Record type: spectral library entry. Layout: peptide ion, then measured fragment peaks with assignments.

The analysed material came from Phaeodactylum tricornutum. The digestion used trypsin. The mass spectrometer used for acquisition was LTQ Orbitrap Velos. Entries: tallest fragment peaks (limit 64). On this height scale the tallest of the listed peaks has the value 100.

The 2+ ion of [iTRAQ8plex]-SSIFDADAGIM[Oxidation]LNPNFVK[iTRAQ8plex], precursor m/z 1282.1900
100.9870 14
108.5950 13
121.3010 10
129.6180 12
131.2550 13
135.1080 11
143.1090 12
145.1010 17
145.1080 15
151.2680 11
165.1160 13
169.0190 12
173.8640 14
201.1840 45
203.1830 21
212.1030 19 internal-NP
219.1930 22
228.9430 14
245.0450 11
249.6330 14
260.7470 11
285.3810 13
289.0110 12
305.2100 64 cleaved tag
359.1700 19 internal-PNF
361.1010 12
374.2300 36
381.1200 12
392.2420 55 b1
451.3180 100 y1
461.2600 43 b2-H2O
463.0130 16
479.2730 74 b2
494.9560 12
550.3840 30 y2
564.3590 30 a3
574.3540 30 b3-H2O
575.3480 15
592.3540 42 b3
697.4510 19 y3
700.9270 13
739.4180 21 b4
841.7450 11
854.4510 97 b5
908.5430 92 y5
925.4870 23 b6
934.4050 18
961.5450 16
1040.5150 52 b7
1041.5420 23
1090.2770 12
1111.5530 26 b8
1168.5870 68
1218.7170 22
1404.1541 14
1421.3390 13
Estimated confidence: confident

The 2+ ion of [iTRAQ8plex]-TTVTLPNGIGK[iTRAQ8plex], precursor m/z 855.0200
136.0760 7
139.0860 17
141.0940 23
143.1010 20
145.1090 26
147.1090 32
149.1170 20
157.0970 15
159.1040 15
160.0880 7
161.1110 17
163.1110 9
165.1170 9
175.1190 10
190.1510 6
201.1840 71
203.1840 47
205.1900 44
212.1030 12 internal-PN
219.1940 54
221.1940 32
223.2010 24
269.1240 34 internal-PNG
290.1530 9
302.1720 7 internal-TVT
305.2090 31 cleaved tag
337.1870 11
345.2060 7
354.2130 16
362.2320 25
382.2090 15 internal-LPNG
388.2460 44
406.2570 43 b1
445.2680 8 y6²⁺
451.3150 35 y1
463.2800 16
471.2810 12
479.3060 10 a2
489.2930 37 b2-H2O
507.3040 60 b2
508.3390 74 y2
562.3480 8
578.3790 19 a3
585.3320 11
588.3640 25 b3-H2O
606.3730 61 b3
621.4250 12 y3
663.3940 20
671.4170 7
678.4430 24 y4
679.4330 12
689.4100 77 b4-H2O
707.4210 94 b4
774.5010 7
776.4740 11
792.5010 19 y5
802.4940 34 b5-H2O
820.5050 51 b5
872.5110 7 y6-NH3
889.5380 100 y6
1002.6290 8 y7
1088.6270 9 b8
1103.6660 10 y8
1404.8470 11
Estimated confidence: confident

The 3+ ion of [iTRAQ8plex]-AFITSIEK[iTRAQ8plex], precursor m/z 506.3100
102.0550 7 Imm-E
136.0760 50
157.0970 3
161.1100 4
173.1280 8 internal-SI-CO
201.1240 4 internal-SI
201.1830 4
219.1940 9
221.1940 3
223.2020 3
243.1340 5 internal-IE
281.6780 5 y2-H2O²⁺
283.1810 5
284.1240 23
290.6820 3 y2²⁺
304.2110 5
305.2090 15 cleaved tag
311.6940 5
318.7040 11
330.7150 7
347.2260 5 y3²⁺
360.2220 15
369.2300 9
376.2480 6 b1
388.2810 4
394.7330 35
397.2080 10
403.7370 33
412.2450 9
418.2920 15
434.2500 5
441.2630 4 y5²⁺
450.3120 4
451.3150 100 y1
460.2790 4
494.3030 8
499.9730 5
500.3070 7 prec-H2O³⁺
515.2520 4
523.3150 42 b2
531.3770 14
562.3470 13 y2-H2O
564.4070 4
565.3600 14
579.3520 6
580.3580 79 y2
605.3540 8
614.3780 36
622.3800 44
636.4000 29 b3
660.4200 56
693.4330 25
694.4280 4
707.3670 3
719.4370 7 b4-H2O
737.4440 12 b4
780.4720 20 y4
806.4690 28 b5-H2O
823.4830 28
824.4810 32 b5
856.4820 5
881.5210 15 y5
894.5210 7
951.5310 4
Estimated confidence: confident